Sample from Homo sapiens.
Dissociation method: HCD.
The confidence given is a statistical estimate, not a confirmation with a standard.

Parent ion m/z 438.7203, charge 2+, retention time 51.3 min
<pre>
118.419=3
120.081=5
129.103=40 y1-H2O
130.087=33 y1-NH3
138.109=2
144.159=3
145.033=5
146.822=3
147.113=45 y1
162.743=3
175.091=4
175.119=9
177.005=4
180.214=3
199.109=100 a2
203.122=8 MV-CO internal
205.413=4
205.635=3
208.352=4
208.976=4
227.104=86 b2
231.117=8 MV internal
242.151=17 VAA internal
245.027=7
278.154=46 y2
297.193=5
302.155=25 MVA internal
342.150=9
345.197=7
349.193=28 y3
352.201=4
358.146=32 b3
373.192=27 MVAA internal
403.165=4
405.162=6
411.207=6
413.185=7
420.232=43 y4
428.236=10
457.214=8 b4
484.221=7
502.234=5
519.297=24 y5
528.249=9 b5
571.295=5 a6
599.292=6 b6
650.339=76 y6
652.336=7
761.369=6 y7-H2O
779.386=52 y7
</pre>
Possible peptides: {"PEMVAAMK": 0.99}
Modified residues: none
Monoisotopic mass: 875.4245 Da
Matched intensity: 83%
Bond coverage: 7 of 7
Organism: Homo sapiens
Neutral mass: 875.426 Da
Order not shown by the fragments: none